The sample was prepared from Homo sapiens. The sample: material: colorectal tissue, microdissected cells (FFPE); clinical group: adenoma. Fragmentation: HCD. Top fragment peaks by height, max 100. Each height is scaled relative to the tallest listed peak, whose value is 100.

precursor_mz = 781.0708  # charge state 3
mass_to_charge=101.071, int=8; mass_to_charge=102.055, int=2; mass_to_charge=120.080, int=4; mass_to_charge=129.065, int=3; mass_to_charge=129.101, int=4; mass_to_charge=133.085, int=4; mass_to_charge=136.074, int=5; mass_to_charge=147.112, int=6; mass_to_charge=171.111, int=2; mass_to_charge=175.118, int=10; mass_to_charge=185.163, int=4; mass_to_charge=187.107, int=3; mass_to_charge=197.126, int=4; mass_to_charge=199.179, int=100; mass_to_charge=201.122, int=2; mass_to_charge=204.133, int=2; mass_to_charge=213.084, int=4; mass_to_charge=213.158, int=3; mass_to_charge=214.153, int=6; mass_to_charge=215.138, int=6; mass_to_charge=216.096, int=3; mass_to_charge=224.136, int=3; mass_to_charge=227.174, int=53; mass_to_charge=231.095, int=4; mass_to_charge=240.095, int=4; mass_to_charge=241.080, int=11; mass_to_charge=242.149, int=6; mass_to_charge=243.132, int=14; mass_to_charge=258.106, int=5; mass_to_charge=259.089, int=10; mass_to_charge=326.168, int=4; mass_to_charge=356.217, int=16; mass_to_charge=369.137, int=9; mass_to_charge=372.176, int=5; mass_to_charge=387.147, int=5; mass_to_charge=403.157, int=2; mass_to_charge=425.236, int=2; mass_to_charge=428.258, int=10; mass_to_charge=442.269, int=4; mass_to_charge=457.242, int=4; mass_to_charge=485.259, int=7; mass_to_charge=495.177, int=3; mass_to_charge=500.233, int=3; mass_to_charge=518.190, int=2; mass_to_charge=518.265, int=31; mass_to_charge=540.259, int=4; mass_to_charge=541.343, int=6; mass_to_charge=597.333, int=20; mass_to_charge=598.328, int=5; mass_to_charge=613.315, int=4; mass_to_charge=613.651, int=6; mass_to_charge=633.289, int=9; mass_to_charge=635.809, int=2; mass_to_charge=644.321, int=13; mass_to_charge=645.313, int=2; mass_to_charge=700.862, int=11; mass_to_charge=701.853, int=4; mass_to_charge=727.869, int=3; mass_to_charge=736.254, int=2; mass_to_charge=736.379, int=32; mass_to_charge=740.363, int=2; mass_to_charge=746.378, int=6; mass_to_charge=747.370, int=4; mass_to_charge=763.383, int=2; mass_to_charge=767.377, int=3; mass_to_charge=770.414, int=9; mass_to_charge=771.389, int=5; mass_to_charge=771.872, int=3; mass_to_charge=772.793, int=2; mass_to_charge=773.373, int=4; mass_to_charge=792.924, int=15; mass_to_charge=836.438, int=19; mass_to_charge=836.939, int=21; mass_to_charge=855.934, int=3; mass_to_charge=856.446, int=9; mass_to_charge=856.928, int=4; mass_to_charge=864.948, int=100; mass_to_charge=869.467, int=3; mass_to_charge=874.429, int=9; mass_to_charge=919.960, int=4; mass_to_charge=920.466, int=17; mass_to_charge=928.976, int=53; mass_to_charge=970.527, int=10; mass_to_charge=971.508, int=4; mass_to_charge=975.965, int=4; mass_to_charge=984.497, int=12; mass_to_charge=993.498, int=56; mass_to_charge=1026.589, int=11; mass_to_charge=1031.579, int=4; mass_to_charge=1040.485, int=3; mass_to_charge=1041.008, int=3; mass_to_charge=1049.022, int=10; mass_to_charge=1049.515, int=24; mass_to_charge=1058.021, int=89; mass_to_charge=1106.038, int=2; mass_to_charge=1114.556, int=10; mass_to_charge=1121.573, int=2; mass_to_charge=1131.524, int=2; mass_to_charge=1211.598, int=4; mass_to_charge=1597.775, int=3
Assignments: 175.118 (y1); 518.265 (y4); 633.289 (y5); 746.378 (y6); 874.429 (y7); 1131.524 (y9); 644.321 (y10^2); 700.862 (y11^2); 736.379 (y12^2); 792.924 (y13^2); 836.438 (y14^2); 864.948 (y15^2); 928.976 (y16^2); 993.498 (y17^2); 1058.021 (y18^2); 1114.556 (y19^2); 227.174 (b2); 356.217 (b3); 485.259 (b4); 613.315 (b5); 635.809 (y10-17^2); 727.869 (y12-17^2); 855.934 (y15-18^2); 920.466 (y16-17^2); 984.497 (y17-18^2); 1049.022 (y18-18^2); 1049.515 (y18-17^2); 1106.038 (y19-17^2); 597.333 (b11-17^2); 199.179 (a2); 201.122 (int SI); 214.153 (int QI-28); 215.138 (int LE-28); 231.095 (int EE-28); 240.095 (int EQ-18); 241.080 (int EE-18); 242.149 (int QI); 243.132 (int LE); 258.106 (int EQ); 259.089 (int EE); 369.137 (int EEQ-18); 372.176 (int LEE); 387.147 (int EEQ); 500.233 (int LEEQ); 101.071 (immonium Q); 102.055 (immonium E); 836.939 (y14^2+i)
Leading candidate: LLEEQGSIALRQEQIDNQTR
Conf.: confident, 99%
Calculated mass: 2340.2034 Da
Mass error: -5.5 ppm
Share of listed intensity explained: 80%
Cleavages seen: 16 of 19
Species: Homo sapiens
Order not shown by the fragments: Q12-E13, N17-T19